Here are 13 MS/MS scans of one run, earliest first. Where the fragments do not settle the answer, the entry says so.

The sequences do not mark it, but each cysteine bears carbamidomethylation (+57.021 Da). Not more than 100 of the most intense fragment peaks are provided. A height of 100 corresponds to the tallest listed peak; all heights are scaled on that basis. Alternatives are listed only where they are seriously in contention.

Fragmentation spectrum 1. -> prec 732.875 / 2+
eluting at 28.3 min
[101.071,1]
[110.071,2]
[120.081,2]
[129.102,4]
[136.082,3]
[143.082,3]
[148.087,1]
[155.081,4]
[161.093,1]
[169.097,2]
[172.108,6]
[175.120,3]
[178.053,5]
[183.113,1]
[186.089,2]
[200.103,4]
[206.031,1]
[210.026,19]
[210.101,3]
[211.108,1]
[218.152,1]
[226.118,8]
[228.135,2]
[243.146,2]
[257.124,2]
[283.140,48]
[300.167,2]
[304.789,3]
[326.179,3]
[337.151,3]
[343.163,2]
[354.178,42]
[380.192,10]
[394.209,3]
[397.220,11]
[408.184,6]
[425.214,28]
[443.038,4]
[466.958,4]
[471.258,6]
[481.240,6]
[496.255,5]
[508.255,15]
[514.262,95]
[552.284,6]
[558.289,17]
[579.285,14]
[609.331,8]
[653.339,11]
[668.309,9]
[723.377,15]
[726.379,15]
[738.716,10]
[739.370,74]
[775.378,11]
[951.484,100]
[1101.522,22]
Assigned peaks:
- 951.484: b10
- 514.262: y6
- 739.370: y9
- 283.140: internal-PGQ
- 354.178: internal-APGQ
- 425.214: internal-PGQAA
- 558.289: b5
- 508.255: internal-PGAPGQ
- 726.379: b7
- 380.192: internal-PGAPG
- 226.118: internal-APG
- 471.258: b4
- 172.108: internal-QA-CO
- 200.103: internal-QA
- 155.081: internal-PG
- 394.209: internal-PAPGA
- 143.082: y2-H2O
- 257.124: internal-GQA
- 343.163: b3
- 228.135: b2
- 169.097: internal-PA
- 186.089: internal-GQ
- 161.093: y2
- 211.108: b2-NH3
- 101.071: Imm-Q
Candidate sequences:
* INN(deam)KSPAPGAPGQAAA (85%)
* something unlisted (15%)
Mods: deamidation on N3
Formula: C62H101N19O22
Intensity explained: 71%
Bonds covered: 7 of 15
Precursor neutral mass: 1463.735 Da

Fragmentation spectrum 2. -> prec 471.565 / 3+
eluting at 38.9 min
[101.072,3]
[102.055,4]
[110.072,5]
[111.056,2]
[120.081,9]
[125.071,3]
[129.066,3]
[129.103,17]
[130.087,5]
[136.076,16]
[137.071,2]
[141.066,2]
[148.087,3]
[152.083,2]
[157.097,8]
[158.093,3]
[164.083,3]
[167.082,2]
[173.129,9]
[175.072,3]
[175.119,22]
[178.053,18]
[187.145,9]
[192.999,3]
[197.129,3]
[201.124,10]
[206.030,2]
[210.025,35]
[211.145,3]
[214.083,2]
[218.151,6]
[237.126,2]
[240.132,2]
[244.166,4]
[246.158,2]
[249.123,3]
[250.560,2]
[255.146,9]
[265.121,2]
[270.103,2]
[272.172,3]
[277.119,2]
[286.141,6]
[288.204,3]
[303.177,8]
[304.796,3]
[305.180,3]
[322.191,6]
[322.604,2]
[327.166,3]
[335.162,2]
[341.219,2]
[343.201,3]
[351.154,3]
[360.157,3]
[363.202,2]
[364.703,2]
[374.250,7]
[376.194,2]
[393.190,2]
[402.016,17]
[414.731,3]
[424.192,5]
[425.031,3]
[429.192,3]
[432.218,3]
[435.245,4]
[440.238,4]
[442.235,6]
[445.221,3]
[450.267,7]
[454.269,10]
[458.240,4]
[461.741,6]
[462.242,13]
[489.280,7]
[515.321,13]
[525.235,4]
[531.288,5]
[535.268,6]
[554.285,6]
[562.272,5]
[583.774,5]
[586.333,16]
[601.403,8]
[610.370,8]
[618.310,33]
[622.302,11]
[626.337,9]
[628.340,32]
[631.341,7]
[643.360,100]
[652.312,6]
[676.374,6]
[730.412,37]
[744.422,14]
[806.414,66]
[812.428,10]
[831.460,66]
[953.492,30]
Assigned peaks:
- 643.360: y6
- 806.414: y7
- 953.492: y8
- 129.103: y1-H2O
- 586.333: y5
- 136.076: Imm-Y
- 201.124: y2-NH3
- 120.081: Imm-F
- 626.337: y6-NH3
- 489.280: y4
- 374.250: y3
- 286.141: internal-GVE
- 218.151: y2
- 130.087: y1-NH3
- 102.055: Imm-E
- 175.072: b2
- 214.083: b3-H2O
Candidate sequences:
* SSGVEFYGPN(deam)RAK (98%)
Mods: deamidation on N10
Formula: C62H93N17O21
Intensity explained: 34%
Bonds covered: 8 of 12
Precursor neutral mass: 1411.673 Da

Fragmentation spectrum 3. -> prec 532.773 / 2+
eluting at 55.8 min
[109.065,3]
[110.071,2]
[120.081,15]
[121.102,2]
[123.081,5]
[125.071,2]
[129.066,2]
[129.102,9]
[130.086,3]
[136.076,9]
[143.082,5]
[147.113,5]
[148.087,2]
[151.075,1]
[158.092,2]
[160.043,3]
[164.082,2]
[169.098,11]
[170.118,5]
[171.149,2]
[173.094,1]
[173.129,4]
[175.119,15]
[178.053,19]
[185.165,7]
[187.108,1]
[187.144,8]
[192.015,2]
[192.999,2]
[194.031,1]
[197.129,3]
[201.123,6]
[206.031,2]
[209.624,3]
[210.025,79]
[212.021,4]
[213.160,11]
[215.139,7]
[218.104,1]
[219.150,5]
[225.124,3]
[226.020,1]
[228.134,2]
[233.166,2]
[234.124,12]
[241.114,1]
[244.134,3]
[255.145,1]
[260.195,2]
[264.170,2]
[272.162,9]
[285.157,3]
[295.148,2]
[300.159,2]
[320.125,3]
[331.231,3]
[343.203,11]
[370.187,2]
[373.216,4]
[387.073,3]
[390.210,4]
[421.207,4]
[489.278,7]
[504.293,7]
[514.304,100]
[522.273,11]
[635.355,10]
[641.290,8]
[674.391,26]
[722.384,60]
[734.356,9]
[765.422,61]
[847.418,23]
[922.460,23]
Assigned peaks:
- 722.384: y6
- 922.460: y8
- 175.119: y1
- 522.273: y4
- 635.355: y5
- 143.082: b2
- 158.092: y1-NH3
- 125.071: b2-H2O
Candidate sequences:
* AAAESLLAM(diox)R (85%)
* something unlisted (15%)
Mods: dioxidation on M9
Formula: C43H77N13O16S
Intensity explained: 19%
Bonds covered: 5 of 9
Precursor neutral mass: 1063.531 Da

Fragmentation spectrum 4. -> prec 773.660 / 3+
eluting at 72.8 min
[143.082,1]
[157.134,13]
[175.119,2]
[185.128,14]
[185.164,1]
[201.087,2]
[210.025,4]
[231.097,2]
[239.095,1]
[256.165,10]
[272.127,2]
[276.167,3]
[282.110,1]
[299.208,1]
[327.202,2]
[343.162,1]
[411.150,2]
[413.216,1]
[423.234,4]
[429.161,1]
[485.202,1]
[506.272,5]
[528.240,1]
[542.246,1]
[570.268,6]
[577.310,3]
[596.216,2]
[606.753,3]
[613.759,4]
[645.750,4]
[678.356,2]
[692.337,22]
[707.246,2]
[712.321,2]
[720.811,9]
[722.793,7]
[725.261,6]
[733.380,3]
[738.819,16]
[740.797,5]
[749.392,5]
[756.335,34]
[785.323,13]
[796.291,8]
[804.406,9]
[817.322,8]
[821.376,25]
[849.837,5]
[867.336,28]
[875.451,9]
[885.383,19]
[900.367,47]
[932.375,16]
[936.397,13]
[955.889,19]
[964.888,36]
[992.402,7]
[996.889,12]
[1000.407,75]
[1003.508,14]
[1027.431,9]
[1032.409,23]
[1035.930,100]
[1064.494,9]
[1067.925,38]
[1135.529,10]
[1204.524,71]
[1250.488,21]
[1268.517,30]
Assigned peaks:
- 1035.930: y19-CH4SO^2+
- 1000.407: y8
- 1204.524: y11-CH4SO
- 900.367: y16-CH4SO^2+
- 1067.925: y19^2+
- 964.888: y17-CH4SO^2+
- 756.335: y6
- 1268.517: y11
- 821.376: y7-CH4SO
- 1032.409: y18^2+
- 692.337: y6-CH4SO
- 885.383: y7
- 932.375: y16^2+
- 185.128: b2
- 157.134: a2
- 785.323: y14-CH4SO^2+
- 996.889: y17^2+
- 256.165: b3
- 817.322: y14^2+
- 570.268: y4
- 506.272: y4-CH4SO
- 423.234: y3
- 276.167: y2
- 175.119: y1
- 327.202: b4
- 299.208: a4
Candidate sequences:
* ALAAETEVEDGPNDEGEM(ox)FTR with a sodium ion in place of a proton (+21.982 Da); the site is not settled (90%)
Precursor neutral mass: 2317.958 Da

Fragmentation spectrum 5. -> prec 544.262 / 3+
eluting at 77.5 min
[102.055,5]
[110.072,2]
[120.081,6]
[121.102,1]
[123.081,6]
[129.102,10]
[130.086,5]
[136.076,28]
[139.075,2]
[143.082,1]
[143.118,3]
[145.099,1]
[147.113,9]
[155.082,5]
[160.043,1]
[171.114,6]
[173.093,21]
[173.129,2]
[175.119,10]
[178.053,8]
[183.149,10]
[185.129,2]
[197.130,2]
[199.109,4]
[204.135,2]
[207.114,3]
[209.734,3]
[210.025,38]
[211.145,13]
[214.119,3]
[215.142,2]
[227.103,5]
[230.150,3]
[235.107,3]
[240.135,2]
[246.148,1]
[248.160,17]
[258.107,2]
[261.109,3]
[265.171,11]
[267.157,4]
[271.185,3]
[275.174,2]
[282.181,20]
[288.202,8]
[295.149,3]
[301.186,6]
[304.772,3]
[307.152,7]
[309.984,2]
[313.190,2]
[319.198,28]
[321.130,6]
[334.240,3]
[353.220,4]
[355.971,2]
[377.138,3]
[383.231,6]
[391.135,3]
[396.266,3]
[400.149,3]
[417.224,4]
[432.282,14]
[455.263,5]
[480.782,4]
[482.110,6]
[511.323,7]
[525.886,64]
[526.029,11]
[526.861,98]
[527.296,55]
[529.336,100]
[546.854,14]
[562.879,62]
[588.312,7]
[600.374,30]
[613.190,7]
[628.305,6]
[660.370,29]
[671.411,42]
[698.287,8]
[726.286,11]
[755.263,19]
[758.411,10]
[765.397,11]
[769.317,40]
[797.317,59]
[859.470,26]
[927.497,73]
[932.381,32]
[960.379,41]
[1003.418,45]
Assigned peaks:
- 529.336: y5
- 797.317: b7
- 671.411: y7
- 960.379: b8
- 769.317: a7
- 932.381: a8
- 600.374: y6
- 136.076: Imm-Y
- 319.198: y3
- 282.181: internal-APL
- 248.160: y2
- 432.282: y4
- 265.171: y5^2+
- 129.102: y1-H2O
- 147.113: y1
- 613.190: b5
- 511.323: y5-H2O
- 301.186: y3-H2O
- 383.231: internal-PLAT
- 102.055: Imm-E
- 130.086: y1-NH3
- 353.220: internal-AAPL
- 230.150: y2-H2O
- 240.135: internal-AAP
Candidate sequences:
* AEETCLAYAAPLATK with a sodium ion in place of a proton (+21.982 Da); the site is not settled (90%)
Precursor neutral mass: 1629.764 Da

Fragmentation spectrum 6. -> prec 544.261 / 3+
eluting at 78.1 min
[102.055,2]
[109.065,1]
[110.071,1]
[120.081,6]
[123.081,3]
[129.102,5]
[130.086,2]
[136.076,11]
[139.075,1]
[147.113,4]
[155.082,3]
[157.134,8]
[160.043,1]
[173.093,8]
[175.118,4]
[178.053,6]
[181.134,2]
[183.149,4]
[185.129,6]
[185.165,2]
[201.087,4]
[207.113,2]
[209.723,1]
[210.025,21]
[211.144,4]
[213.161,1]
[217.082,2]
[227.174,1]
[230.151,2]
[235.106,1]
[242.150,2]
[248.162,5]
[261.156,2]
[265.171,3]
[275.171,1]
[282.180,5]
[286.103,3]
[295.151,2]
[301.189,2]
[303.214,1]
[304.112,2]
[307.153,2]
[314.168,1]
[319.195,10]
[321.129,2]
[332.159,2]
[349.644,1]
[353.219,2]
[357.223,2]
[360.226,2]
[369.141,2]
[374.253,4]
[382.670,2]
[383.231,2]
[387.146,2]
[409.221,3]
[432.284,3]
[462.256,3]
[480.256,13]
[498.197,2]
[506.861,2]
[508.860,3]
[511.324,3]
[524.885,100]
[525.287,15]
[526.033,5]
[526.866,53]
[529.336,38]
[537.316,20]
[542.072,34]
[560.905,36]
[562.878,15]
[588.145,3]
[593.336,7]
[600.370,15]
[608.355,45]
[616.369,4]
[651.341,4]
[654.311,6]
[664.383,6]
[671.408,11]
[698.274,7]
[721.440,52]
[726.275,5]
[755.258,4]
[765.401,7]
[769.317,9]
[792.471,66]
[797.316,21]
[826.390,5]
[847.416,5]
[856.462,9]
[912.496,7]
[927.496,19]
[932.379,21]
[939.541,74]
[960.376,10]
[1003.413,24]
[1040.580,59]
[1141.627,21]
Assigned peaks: none made
Candidate sequences: not identified
Precursor neutral mass: 1629.761 Da

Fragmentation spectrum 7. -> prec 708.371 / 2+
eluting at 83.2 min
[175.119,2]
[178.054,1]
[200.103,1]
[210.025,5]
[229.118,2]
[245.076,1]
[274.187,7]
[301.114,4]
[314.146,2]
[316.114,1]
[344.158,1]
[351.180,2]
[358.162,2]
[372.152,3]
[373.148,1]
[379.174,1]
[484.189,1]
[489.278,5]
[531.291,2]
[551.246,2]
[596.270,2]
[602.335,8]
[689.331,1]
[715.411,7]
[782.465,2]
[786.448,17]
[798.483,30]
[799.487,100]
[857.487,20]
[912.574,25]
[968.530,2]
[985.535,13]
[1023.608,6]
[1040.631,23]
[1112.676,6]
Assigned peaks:
- 857.487: y9
- 786.448: y8
- 985.535: y10
- 274.187: y2
- 715.411: y7
- 175.119: y1
- 229.118: b2
- 531.291: y5
- 358.162: b3
- 316.114: internal-DEA
Candidate sequences:
* LDEAQAALAAADVR picked at isotope +2 (99%)
Mods: none
Formula: C59H100N18O22
Intensity explained: 24%
Bonds covered: 9 of 13
Precursor neutral mass: 1414.727 Da (M+2 peak)

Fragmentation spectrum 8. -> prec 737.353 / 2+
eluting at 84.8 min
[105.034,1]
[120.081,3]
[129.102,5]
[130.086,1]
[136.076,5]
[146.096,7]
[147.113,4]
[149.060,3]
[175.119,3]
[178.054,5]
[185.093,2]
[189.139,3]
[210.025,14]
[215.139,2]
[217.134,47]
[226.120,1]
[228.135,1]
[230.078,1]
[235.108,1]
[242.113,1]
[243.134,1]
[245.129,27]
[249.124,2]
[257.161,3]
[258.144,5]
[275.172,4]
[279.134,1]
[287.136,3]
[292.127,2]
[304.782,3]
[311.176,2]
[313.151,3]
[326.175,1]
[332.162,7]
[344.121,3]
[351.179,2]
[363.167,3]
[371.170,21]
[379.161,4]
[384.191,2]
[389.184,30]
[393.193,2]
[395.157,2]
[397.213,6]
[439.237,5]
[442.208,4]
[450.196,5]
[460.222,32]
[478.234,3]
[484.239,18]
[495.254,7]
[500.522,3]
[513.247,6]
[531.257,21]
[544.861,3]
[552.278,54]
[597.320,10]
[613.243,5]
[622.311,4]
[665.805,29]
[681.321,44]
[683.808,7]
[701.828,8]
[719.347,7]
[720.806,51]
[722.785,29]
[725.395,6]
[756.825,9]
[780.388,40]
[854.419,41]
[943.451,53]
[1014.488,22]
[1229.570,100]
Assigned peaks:
- 1229.570: y12
- 552.278: y5
- 943.451: y8
- 217.134: a2
- 681.321: y6
- 780.388: y7
- 460.222: b5
- 389.184: b4
- 245.129: b2
- 1014.488: y9
- 531.257: b6
- 371.170: b4-H2O
- 332.162: b3
- 146.096: a1
- 495.254: y4
- 513.247: b6-H2O
- 258.144: y2-NH3
- 136.076: Imm-Y
- 129.102: y1-H2O
- 442.208: b5-H2O
- 275.172: y2
- 147.113: y1
- 363.167: internal-GAAY
- 478.234: y4-NH3
- 287.136: internal-ASGA
- 120.081: Imm-F
- 257.161: y2-H2O
- 292.127: internal-YQ
- 130.086: y1-NH3
- 235.108: internal-AY
Candidate sequences:
* (+26)-FASGAAYVEGGYQK (80%)
* something unlisted (20%)
Precursor neutral mass: 1472.691 Da

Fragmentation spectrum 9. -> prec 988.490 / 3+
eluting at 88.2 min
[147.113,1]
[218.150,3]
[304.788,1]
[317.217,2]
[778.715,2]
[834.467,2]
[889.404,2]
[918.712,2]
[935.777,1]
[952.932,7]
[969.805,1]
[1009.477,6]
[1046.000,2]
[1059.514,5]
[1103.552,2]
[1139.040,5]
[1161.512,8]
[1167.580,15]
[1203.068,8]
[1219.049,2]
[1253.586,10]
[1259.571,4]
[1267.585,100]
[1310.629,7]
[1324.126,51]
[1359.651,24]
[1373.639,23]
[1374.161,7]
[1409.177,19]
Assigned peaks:
- 1267.585: b22^2+
- 1324.126: b23^2+
- 1409.177: b25^2+
- 1167.580: y20^2+
- 1203.068: b21^2+
- 218.150: y2
- 317.217: y3
- 147.113: y1
Candidate sequences:
* VLSSQN(deam)GREYLLEEEQRGGEEEIVAK (60%)
* something unlisted (40%)
Precursor neutral mass: 2962.448 Da

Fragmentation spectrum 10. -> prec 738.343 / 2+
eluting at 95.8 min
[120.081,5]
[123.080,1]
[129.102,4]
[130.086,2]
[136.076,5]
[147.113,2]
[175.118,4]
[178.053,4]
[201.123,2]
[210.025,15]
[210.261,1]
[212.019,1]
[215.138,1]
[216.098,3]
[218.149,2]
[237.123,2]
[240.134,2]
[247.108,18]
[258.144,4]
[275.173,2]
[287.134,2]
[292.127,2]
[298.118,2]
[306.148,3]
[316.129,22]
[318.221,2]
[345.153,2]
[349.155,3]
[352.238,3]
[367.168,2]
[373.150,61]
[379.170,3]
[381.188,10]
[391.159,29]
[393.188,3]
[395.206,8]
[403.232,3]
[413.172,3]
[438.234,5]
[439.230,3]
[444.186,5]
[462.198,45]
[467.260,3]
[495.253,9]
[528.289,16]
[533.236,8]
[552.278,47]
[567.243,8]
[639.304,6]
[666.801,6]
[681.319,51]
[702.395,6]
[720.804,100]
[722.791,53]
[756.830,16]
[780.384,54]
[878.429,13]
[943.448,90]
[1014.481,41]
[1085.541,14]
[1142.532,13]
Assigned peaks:
- 943.448: y8
- 373.150: b4-H2O
- 780.384: y7
- 681.319: y6
- 552.278: y5
- 462.198: b5
- 1014.481: y9
- 391.159: b4
- 316.129: b3-H2O
- 247.108: b2
- 1085.541: y10
- 1142.532: y11
- 495.253: y4
- 533.236: b6
- 438.234: y3
- 120.081: Imm-F
- 444.186: b5-H2O
- 136.076: Imm-Y
- 258.144: y2-NH3
- 129.102: y1-H2O
- 306.148: a3
- 216.098: internal-ASG
- 287.134: internal-ASGA
- 275.173: y2
- 292.127: internal-YQ
- 147.113: y1
- 130.086: y1-NH3
Candidate sequences:
* (fo)-FASGAAYVEGGYQK (90%)
Mods: formylation on the N-terminus
Formula: C67H94N16O22
Intensity explained: 64%
Bonds covered: 12 of 13
Precursor neutral mass: 1474.671 Da

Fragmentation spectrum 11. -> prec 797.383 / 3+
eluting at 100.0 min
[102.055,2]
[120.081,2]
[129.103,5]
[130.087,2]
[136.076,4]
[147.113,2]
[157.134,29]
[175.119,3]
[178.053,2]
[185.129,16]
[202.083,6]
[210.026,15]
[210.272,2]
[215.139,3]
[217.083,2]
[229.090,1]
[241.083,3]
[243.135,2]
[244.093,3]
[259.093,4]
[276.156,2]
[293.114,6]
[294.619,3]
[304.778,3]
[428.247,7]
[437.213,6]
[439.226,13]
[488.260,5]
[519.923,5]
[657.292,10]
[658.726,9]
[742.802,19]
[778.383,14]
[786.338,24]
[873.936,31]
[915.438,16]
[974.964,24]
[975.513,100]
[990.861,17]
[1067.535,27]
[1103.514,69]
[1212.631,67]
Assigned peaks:
- 1103.514: y17^2+
- 1212.631: y9
- 873.936: y13^2+
- 157.134: a2
- 786.338: y5
- 185.129: b2
- 439.226: y3
- 657.292: y4
- 202.083: internal-SN
- 293.114: internal-YE
- 129.103: y1-H2O
- 259.093: internal-EE
- 136.076: Imm-Y
- 241.083: internal-EE-H2O
- 215.139: internal-LE-CO
- 276.156: y2
- 147.113: y1
- 243.135: internal-LE
- 217.083: internal-ES
- 102.055: Imm-E
- 130.087: y1-NH3
Candidate sequences:
* ALEESNYELEGKIKEW(diox)YEK (40%)
* something unlisted (60%)
Precursor neutral mass: 2389.127 Da

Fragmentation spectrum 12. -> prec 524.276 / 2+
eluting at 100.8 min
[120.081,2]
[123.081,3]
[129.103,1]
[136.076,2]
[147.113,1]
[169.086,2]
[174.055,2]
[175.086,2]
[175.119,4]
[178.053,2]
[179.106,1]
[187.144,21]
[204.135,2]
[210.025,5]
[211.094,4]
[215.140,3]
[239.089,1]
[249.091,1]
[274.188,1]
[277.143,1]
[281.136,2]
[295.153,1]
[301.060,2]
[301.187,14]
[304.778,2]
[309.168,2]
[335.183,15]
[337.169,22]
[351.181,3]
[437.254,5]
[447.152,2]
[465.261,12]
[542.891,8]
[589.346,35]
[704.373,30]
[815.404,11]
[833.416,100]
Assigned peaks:
- 833.416: y6
- 589.346: y4
- 704.373: y5
- 187.144: a2
- 815.404: y6-H2O
- 175.119: y1
- 215.140: b2
- 447.152: internal-EDW(ox)
- 274.188: y2
Candidate sequences:
* TLEDW(ox)LVR (75%)
* something unlisted (25%)
Precursor neutral mass: 1046.537 Da

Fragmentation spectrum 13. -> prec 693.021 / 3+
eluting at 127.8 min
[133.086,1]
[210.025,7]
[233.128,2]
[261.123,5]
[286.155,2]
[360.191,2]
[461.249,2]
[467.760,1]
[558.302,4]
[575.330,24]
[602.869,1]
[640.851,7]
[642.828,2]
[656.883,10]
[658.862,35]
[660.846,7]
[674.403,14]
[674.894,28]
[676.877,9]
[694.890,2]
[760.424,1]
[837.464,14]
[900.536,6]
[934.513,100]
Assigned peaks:
- 934.513: y7
- 575.330: y4
- 674.403: y5
- 837.464: y6
- 261.123: internal-PY
- 558.302: y4-NH3
- 233.128: internal-PY-CO
- 461.249: y3-NH3
- 286.155: b2
- 360.191: internal-PYV
- 467.760: y7^2+
Candidate sequences:
* VWEQNTQGSIPYVPW(kyn)LR (40%)
* something unlisted (60%)
Precursor neutral mass: 2076.041 Da

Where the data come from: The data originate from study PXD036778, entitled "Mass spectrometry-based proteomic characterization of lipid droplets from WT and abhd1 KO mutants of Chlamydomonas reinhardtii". Sample species: Chlamydomonas reinhardtii. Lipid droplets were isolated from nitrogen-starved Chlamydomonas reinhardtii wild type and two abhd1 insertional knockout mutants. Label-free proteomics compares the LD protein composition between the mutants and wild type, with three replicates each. Recorded for this sample: material: isolated lipid droplets; treatment: nitrogen starvation; genotype: abhd1-2 knockout. Digestion: trypsin. Data acquired on Q Exactive HF.